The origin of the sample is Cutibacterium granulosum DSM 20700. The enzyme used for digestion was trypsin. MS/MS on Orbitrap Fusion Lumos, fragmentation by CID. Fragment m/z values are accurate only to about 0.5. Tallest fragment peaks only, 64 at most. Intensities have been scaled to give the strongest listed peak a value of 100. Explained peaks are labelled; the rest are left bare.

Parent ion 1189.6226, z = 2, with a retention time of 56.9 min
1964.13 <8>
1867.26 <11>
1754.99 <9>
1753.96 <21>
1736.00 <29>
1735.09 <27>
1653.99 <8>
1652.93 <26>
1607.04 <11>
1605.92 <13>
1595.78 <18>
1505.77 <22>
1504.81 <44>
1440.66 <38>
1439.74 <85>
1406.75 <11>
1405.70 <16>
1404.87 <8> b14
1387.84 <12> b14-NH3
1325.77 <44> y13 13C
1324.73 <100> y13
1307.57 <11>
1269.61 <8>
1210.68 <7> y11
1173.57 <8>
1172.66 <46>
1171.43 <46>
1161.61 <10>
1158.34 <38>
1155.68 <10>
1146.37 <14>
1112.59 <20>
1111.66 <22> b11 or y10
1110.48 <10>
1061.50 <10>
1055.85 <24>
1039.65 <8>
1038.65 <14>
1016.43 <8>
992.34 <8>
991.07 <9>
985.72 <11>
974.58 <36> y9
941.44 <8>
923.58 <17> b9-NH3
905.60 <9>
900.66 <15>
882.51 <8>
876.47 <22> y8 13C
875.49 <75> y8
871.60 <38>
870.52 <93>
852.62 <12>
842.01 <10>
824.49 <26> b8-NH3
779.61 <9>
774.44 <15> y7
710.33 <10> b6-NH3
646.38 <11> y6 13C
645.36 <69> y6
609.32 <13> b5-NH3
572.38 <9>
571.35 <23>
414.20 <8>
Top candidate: VLWNLTGGVNGGVHVTEPTNASR - 0.90
Chemical formula: C103H164N32O33; Calculated mass: 2377.2139 Da; Error: +7.1 ppm; Backbone bonds with an ion: 6 of 22; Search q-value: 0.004; Neutral mass: 2377.231 Da; Termini: one end was not made by the enzyme